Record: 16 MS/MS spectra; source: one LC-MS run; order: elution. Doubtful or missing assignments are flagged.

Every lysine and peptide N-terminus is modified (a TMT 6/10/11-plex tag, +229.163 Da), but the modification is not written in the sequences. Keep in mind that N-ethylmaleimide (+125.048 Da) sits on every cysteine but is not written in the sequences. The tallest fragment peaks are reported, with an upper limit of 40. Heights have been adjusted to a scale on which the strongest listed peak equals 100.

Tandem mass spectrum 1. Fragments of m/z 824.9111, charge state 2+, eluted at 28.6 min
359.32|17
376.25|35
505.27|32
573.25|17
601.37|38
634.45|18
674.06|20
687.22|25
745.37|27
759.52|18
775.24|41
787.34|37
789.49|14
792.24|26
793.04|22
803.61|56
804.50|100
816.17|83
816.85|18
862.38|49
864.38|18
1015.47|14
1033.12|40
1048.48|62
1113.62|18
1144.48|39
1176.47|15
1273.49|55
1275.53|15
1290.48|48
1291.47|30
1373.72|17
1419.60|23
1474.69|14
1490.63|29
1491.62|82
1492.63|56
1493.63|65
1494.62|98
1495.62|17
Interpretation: ENQWCEEK
Conf.: firm
Molecular formula: C66[13C]8H111N15[15N]2O23S | Mass error: +6.5 ppm | Share of listed intensity explained: 42% | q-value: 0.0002 | Protein's organism: Mus musculus
Annotation: {"b1": 359.32, "y1": 376.25, "y2": 505.27, "a3": 573.25, "b3": 601.37, "y3": 634.45, "b4": 787.34, "precursor-18(2+)": 816.17, "precursor-17(2+)": 816.85, "y4": 862.38, "b5": 1015.47, "y5": 1048.48, "b6": 1144.48, "y6": 1176.47, "b7": 1273.49, "y7": 1290.48, "y7 isotope": 1291.47}

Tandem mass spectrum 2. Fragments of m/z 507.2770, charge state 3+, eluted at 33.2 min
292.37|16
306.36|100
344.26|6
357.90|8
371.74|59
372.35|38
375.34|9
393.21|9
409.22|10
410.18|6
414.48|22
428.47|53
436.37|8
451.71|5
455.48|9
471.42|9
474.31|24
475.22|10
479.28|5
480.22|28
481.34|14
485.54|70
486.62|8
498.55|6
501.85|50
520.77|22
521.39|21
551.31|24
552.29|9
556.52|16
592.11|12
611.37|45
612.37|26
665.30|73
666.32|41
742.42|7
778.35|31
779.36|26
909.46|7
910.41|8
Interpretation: MIHMLNAAAYR
Conf.: firm
Molecular formula: C64[13C]4H111N18[15N]O16S2 | Mass error: +5.9 ppm | Share of listed intensity explained: 68% | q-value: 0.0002
Annotation: {"b3(2+)": 306.36, "b4(2+)": 371.74, "y3": 409.22, "b5(2+)": 428.47, "y8(2+)": 455.48, "b2": 474.31, "b2 isotope": 475.22, "y4": 480.22, "b6(2+)": 485.54, "b7(2+)": 520.77, "y5": 551.31, "y5 isotope": 552.29, "b8(2+)": 556.52, "b9(2+)": 592.11, "b3": 611.37, "y6": 665.30, "y6 isotope": 666.32, "b4": 742.42, "y7": 778.35, "y8": 909.46}

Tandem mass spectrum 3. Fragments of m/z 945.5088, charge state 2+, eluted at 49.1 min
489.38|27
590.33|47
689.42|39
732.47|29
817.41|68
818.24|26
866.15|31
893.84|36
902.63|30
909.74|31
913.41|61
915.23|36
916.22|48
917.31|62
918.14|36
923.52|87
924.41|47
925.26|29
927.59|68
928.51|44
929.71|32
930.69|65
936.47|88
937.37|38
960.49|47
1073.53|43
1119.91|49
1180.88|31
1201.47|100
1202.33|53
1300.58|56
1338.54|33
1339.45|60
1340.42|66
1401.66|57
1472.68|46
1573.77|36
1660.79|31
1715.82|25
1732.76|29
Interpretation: STATVQICSGSVNLR
Conf.: firm
Molecular formula: C76[13C]4H137N22[15N]O27S | Mass error: +8.0 ppm | Share of listed intensity explained: 42% | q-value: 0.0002 | Protein's organism: Mus musculus
Annotation: {"b3": 489.38, "b4": 590.33, "b5": 689.42, "y7": 732.47, "b6": 817.41, "b6 isotope": 818.24, "precursor-18(2+)": 936.47, "y8": 960.49, "y9": 1073.53, "y10": 1201.47, "y10 isotope": 1202.33, "y11": 1300.58, "y12": 1401.66, "y13": 1472.68, "y14": 1573.77, "b14": 1715.82}

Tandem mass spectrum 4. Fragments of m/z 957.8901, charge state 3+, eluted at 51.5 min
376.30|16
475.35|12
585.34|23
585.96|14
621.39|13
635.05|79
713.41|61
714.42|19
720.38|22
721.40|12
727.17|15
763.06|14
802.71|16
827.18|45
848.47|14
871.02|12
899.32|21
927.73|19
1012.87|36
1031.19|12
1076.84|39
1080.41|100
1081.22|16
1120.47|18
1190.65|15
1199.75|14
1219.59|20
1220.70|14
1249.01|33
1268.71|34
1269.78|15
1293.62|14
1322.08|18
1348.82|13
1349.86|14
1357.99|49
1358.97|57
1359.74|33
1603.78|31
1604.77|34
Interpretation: GPLTDVKVPSAESGGGLQSSAVK
Conf.: firm
Molecular formula: C117[13C]12H218N29[15N]3O40 | Mass error: +5.7 ppm | Share of listed intensity explained: 73% | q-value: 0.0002 | Protein's organism: Mus musculus
Annotation: {"y1": 376.30, "y2": 475.35, "b7(2+)": 585.34, "b8(2+)": 635.05, "b5": 713.41, "b5 isotope": 714.42, "y5": 720.38, "y5 isotope": 721.40, "b10(2+)": 727.17, "y15(2+)": 802.71, "b12(2+)": 827.18, "y6": 848.47, "b14(2+)": 899.32, "b15(2+)": 927.73, "b17(2+)": 1012.87, "b18(2+)": 1076.84, "y18(2+)": 1080.41, "b19(2+)": 1120.47, "y11": 1219.59, "y11 isotope": 1220.70, "b22(2+)": 1249.01, "b8": 1268.71, "b8 isotope": 1269.78, "y22(2+)": 1293.62, "b9-17 or y12": 1348.82, "y15": 1603.78, "y15 isotope": 1604.77}

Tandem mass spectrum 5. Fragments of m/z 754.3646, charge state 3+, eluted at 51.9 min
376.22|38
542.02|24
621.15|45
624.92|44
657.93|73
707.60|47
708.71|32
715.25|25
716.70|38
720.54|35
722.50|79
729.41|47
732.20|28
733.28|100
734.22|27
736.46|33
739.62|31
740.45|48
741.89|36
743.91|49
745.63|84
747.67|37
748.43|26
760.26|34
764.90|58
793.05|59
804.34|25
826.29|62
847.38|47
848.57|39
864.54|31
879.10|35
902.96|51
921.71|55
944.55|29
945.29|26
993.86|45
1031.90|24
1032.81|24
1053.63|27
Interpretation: SLYFDEQESEACEK
Conf.: good
Molecular formula: C93[13C]8H151N19[15N]2O35S | Mass error: +4.8 ppm | Share of listed intensity explained: 26% | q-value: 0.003 | Protein's organism: Mus musculus
Annotation: {"y1": 376.22, "b8(2+)": 621.15, "y3-18": 715.25, "b10(2+)": 729.41, "y3": 733.28, "y3 isotope": 734.22, "b4": 740.45, "b11(2+)": 764.90, "y4": 804.34, "b12(2+)": 879.10}

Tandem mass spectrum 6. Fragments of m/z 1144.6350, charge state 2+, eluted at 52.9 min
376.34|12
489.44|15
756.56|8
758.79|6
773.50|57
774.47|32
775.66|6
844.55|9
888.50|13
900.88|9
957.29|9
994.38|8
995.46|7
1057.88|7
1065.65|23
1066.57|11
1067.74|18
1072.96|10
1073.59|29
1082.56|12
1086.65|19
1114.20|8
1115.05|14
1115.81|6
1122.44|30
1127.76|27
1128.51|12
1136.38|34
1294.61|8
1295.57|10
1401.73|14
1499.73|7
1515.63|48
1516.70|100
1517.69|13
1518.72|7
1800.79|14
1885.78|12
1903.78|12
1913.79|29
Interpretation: RGPCIIYNEDNGIIK
Conf.: good
Molecular formula: C96[13C]8H168N24[15N]2O29S | Mass error: +6.7 ppm | Share of listed intensity explained: 30% | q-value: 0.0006 | Protein's organism: Mus musculus
Annotation: {"y1": 376.34, "y2": 489.44, "y5-17": 756.56, "b10(2+)": 758.79, "y5": 773.50, "y5 isotope": 774.47, "y6": 888.50, "b14(2+)": 957.29, "b6": 994.38, "y9": 1294.61, "b10": 1515.63}

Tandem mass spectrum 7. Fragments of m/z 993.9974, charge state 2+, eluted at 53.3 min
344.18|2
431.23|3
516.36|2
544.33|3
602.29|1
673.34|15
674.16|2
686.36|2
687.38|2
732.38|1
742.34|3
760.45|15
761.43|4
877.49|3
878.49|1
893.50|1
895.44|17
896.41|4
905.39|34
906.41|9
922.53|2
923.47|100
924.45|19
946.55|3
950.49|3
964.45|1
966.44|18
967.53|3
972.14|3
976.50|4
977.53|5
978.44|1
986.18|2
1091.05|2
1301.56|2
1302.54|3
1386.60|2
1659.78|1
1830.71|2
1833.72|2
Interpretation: VNQDLQSELEAQCR
Conf.: tentative
Annotation: {"y4": 602.29, "b4": 686.36}

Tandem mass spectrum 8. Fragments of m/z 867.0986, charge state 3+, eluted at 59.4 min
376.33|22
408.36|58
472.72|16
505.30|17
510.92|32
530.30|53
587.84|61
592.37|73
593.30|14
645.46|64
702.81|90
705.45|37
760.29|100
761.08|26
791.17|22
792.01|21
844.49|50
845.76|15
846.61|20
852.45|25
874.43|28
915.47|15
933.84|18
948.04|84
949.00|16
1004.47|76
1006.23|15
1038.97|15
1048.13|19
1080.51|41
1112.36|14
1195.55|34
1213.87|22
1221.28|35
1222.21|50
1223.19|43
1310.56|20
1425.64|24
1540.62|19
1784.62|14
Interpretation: LKDEDDDDDCFISEK
Conf.: firm
Molecular formula: C103[13C]12H178N21[15N]3O41S | Mass error: +4.8 ppm | Share of listed intensity explained: 72% | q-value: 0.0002 | Protein's organism: Mus musculus
Annotation: {"y1": 376.33, "b3(2+)": 408.36, "b4(2+)": 472.72, "y2": 505.30, "b5(2+)": 530.30, "b6(2+)": 587.84, "y3": 592.37, "y3 isotope": 593.30, "b7(2+)": 645.46, "b8(2+)": 702.81, "y4": 705.45, "b9(2+)": 760.29, "y5": 852.45, "b10(2+)": 874.43, "b11(2+)": 948.04, "b12(2+)": 1004.47, "b13-18(2+)": 1038.97, "b13(2+)": 1048.13, "y6": 1080.51, "b14(2+)": 1112.36, "y7": 1195.55, "y8": 1310.56, "y9": 1425.64, "y10": 1540.62, "y12": 1784.62}

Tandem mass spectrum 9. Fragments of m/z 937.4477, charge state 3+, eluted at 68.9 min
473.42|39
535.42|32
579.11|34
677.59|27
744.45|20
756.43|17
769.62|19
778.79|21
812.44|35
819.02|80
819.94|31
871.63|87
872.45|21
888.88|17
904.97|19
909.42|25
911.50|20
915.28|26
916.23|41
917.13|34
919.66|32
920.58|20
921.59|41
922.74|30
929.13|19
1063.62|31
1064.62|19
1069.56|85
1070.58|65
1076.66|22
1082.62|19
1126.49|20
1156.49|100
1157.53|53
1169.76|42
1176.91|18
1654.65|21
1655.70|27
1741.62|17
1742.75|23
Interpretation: FSDEGDSDSALDSVSPCPSSPK
Conf.: good
Molecular formula: C113[13C]8H186N26[15N]2O46S | Mass error: +7.4 ppm | Share of listed intensity explained: 61% | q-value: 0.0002 | Protein's organism: Mus musculus
Annotation: {"y2": 473.42, "y7(2+)": 535.42, "b3 or y8(2+)": 579.11, "b11(2+)": 677.59, "y5": 744.45, "b13-18(2+)": 769.62, "b13(2+)": 778.79, "b14-18(2+)": 819.02, "b15(2+)": 871.63, "b16(2+)": 919.66, "y7": 1069.56, "y7 isotope": 1070.58, "b18(2+) or b8": 1082.62, "y8": 1156.49, "y8 isotope": 1157.53, "b20(2+)": 1169.76, "b14": 1654.65, "b14 isotope": 1655.70, "b15": 1741.62}

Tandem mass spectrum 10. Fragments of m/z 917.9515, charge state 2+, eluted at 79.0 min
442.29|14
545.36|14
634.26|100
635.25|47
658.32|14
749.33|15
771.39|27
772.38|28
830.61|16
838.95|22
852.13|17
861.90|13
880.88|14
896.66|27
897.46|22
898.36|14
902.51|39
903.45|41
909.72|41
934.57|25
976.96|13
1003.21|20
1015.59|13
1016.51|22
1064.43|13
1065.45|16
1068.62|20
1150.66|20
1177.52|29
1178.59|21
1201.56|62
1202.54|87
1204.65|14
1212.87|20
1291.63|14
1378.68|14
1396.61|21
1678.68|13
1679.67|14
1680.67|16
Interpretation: CSILMLADSENER
Conf.: firm
Molecular formula: C73[13C]4H128N19[15N]O27S2 | Mass error: +4.4 ppm | Share of listed intensity explained: 45% | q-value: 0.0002 | Protein's organism: Mus musculus
Annotation: {"b2": 545.36, "y5": 634.26, "y5 isotope": 635.25, "b3": 658.32, "y6": 749.33, "b4": 771.39, "b5": 902.51, "precursor-17(2+)": 909.72, "b6": 1015.59, "y9": 1064.43, "b7-18": 1068.62, "y10": 1177.52, "y10 isotope": 1178.59, "b8": 1201.56}

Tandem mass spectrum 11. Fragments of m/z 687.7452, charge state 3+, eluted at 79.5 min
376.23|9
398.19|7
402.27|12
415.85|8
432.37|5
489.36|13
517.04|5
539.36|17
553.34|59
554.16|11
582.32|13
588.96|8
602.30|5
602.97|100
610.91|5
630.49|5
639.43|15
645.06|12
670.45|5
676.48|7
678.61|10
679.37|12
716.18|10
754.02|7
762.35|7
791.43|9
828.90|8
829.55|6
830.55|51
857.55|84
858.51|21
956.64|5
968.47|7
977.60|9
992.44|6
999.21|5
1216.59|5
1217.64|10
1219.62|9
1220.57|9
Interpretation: GDPGEILGHVPGTLLK
Conf.: firm
Molecular formula: C88[13C]8H159N21[15N]2O26 | Mass error: +4.9 ppm | Share of listed intensity explained: 59% | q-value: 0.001 | Protein's organism: Mus musculus
Annotation: {"y1": 376.23, "b2": 402.27, "y2": 489.36, "b9(2+)": 553.34, "b10(2+)": 602.97, "y14(2+)": 830.55, "y6": 857.55, "y6 isotope": 858.51, "y7": 956.64, "b8": 968.47}

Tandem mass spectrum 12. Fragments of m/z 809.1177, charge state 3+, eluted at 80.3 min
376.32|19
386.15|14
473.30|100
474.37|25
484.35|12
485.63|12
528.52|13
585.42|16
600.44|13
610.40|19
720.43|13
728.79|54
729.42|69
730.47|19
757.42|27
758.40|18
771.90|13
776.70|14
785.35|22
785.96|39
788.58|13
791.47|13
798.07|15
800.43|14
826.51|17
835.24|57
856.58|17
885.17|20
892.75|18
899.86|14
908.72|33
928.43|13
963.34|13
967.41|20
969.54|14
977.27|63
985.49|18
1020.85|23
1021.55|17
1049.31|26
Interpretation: VLEGHSDFINDLVFHPK
Conf.: firm
Molecular formula: C107[13C]8H175N25[15N]2O30 | Mass error: +4.3 ppm | Share of listed intensity explained: 52% | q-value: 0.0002 | Protein's organism: Mus musculus
Annotation: {"y1": 376.32, "y2": 473.30, "y2 isotope": 474.37, "b7(2+)": 484.35, "y3": 610.40, "b11(2+)": 728.79, "y4": 757.42, "b12(2+)": 785.35, "b13(2+)": 835.24, "y5": 856.58, "b14(2+)": 908.72, "b7": 967.41, "y6": 969.54, "b15(2+)": 977.27, "y16(2+)": 1049.31}

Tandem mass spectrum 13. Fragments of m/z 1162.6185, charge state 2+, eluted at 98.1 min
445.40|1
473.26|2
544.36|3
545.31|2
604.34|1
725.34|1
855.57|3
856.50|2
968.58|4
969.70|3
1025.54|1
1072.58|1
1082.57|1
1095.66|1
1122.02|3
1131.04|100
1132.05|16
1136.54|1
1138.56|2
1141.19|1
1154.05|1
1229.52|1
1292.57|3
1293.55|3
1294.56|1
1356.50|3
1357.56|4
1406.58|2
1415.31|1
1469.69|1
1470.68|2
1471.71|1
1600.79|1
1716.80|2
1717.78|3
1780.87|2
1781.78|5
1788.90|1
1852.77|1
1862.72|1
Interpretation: GWAPTLIGYSM[+15.9949]QGLCK
Conf.: good
Molecular formula: C100[13C]8H168N22[15N]2O28S2 | Mass error: +4.9 ppm | Share of listed intensity explained: 10% | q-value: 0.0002 | Protein's organism: Mus musculus
Annotation: {"b2": 473.26, "b3": 544.36, "y2": 604.34, "b6": 855.57, "b7": 968.58, "b8": 1025.54, "y7": 1136.54, "y9": 1356.50}

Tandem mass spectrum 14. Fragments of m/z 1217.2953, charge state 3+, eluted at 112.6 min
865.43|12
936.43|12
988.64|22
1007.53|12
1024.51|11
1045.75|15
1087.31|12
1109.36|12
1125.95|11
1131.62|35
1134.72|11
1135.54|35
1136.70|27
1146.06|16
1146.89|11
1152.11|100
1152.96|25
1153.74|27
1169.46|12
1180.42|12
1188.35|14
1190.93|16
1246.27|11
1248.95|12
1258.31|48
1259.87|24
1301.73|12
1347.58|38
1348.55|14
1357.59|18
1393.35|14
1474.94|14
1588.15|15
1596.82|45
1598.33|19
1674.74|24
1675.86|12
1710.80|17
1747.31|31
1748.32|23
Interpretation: CPFYAAQPDKGTLGGSNCPFQTTVAVLR
Conf.: good
Molecular formula: C158[13C]8H255N39[15N]2O47S2 | Mass error: +4.5 ppm | Share of listed intensity explained: 60% | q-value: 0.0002 | Protein's organism: Mus musculus
Annotation: {"b4": 865.43, "b5": 936.43, "b13(2+)": 988.64, "b6": 1007.53, "b15(2+)": 1045.75, "y10": 1131.62, "b7": 1135.54, "b7 isotope": 1136.70, "b17(2+)": 1146.06, "y19(2+)": 1152.11, "y21(2+)": 1258.31, "b9": 1347.58, "b9 isotope": 1348.55, "y23(2+)": 1357.59, "y24(2+)": 1393.35, "y25(2+)": 1474.94, "y27(2+) or b24(2+)": 1596.82, "y15": 1674.74, "y15 isotope": 1675.86}

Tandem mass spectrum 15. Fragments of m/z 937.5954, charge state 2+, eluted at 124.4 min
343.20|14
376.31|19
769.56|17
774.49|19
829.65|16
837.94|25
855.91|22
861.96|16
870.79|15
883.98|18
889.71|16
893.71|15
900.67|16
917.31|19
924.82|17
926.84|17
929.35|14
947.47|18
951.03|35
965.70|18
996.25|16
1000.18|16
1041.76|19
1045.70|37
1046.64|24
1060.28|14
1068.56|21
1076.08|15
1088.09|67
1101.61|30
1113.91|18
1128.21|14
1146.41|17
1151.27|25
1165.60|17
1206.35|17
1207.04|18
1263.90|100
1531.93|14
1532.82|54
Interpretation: LPYLLVGDSVVLK
Conf.: good
Molecular formula: C84[13C]8H154N16[15N]2O22 | Mass error: +3.6 ppm | Share of listed intensity explained: 19% | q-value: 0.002 | Protein's organism: Mus musculus
Annotation: {"b1": 343.20, "y1": 376.31, "y5": 774.49, "b5": 829.65, "y6": 889.71, "a6": 900.67, "y8": 1045.70, "y8 isotope": 1046.64, "y12": 1531.93}

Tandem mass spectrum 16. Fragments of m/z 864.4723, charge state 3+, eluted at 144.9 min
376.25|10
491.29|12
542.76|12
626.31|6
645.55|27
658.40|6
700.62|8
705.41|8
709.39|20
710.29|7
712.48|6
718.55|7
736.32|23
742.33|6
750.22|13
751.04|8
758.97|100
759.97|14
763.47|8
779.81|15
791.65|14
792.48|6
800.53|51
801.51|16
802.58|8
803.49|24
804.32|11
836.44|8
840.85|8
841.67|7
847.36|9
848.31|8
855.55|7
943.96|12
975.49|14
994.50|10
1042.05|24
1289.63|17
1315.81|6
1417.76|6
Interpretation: APEVPVIAGAFCYDVTLDK
Conf.: good
Molecular formula: C114[13C]8H189N23[15N]2O34S | Mass error: +7.4 ppm | Share of listed intensity explained: 13% | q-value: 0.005 | Protein's organism: Mus musculus
Annotation: {"y1": 376.25, "y2": 491.29, "b4": 626.31, "b15(2+)": 943.96, "b16(2+)": 994.50, "b17-18(2+)": 1042.05}

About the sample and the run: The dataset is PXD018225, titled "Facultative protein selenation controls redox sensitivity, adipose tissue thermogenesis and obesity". Sample from Mus musculus. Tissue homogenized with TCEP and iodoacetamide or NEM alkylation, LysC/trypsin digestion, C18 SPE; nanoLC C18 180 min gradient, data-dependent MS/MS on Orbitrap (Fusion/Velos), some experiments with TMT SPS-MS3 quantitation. The digesting enzyme was trypsin. Setup: LTQ Orbitrap Velos, CID. Fragment masses are of low resolution, good to about 0.5 m/z.